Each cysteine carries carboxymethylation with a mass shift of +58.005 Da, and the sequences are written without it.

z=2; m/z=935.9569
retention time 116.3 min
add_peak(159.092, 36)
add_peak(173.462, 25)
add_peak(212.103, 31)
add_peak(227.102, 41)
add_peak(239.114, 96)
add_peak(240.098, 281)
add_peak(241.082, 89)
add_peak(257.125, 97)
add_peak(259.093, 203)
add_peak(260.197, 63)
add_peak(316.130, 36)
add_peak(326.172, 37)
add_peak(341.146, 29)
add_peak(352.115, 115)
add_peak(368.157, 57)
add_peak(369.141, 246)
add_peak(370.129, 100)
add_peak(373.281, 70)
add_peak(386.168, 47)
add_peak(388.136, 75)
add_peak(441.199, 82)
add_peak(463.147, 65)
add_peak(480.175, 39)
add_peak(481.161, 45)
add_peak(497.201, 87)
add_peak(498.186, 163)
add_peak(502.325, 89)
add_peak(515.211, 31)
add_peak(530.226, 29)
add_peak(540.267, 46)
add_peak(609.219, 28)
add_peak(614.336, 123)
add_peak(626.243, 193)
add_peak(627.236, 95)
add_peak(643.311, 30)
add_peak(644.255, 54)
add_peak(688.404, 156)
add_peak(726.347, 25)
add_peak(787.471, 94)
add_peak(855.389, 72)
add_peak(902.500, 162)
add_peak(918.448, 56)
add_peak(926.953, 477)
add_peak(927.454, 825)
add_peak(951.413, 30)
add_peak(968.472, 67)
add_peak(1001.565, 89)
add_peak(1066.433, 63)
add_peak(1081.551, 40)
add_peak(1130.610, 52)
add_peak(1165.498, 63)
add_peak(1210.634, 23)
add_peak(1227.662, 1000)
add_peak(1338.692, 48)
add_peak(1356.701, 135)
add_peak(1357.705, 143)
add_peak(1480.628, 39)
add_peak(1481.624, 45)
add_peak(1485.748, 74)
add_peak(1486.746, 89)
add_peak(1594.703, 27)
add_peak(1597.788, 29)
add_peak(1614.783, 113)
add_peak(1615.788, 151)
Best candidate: QQEEEPEVDVWELLK (prob. 0.99)
PTMs: none
Elemental formula: C83H127N19O30
Precursor error: -0.2 ppm
Matched intensity: 88%
Backbone bonds with an ion: 12 of 14
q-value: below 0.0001
Observed mass: 1869.899 Da
What each peak is: 1227.662 is y(10), 927.454 is parent-H2O++ M+1, 926.953 is parent-H2O++, 240.098 is b(2)-NH3, 369.141 is b(3)-NH3, 259.093 is int EE, 626.243 is b(5)-H2O, 498.186 is b(4)-NH3, 902.500 is y(7), 688.404 is y(5), 1615.788 is y(13) M+1, 1357.705 is y(11) M+1, 1356.701 is y(11), 614.336 is y(10)++, 1614.783 is y(13), 257.125 is b(2), 239.114 is b(2)-H2O, 787.471 is y(6), 502.325 is y(4), 241.082 is int EE-H2O, 1001.565 is y(8), 1486.746 is y(12) M+1, 497.201 is b(4)-H2O, 441.199 is int PEVD, 388.136 is int EEE, 1485.748 is y(12), 373.281 is y(3), 1066.433 is b(9)-H2O, 1165.498 is b(10)-H2O, 260.197 is y(2), 368.157 is b(3)-H2O, 644.255 is b(5), 1130.610 is y(9), 1338.692 is y(11)-H2O, 386.168 is b(3), 540.267 is int PEVDV, 1481.624 is b(12)-H2O M+1, 227.102 is int EP, 1480.628 is b(12)-H2O, 326.172 is int PEV, 159.092 is W immonium, 316.130 is int WE, 515.211 is b(4), 951.413 is b(8)-H2O, 530.226 is int DVWE, 1594.703 is b(13)-NH3, 726.347 is int PEVDVW, 1210.634 is y(10)-NH3

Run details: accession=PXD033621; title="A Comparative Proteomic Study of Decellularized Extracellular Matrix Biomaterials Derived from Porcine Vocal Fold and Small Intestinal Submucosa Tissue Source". The sample was prepared from Sus scrofa. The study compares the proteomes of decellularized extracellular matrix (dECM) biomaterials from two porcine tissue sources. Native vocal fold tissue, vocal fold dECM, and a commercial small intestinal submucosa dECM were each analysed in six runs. Digestion of the proteins employed trypsin. The data come from Orbitrap Fusion.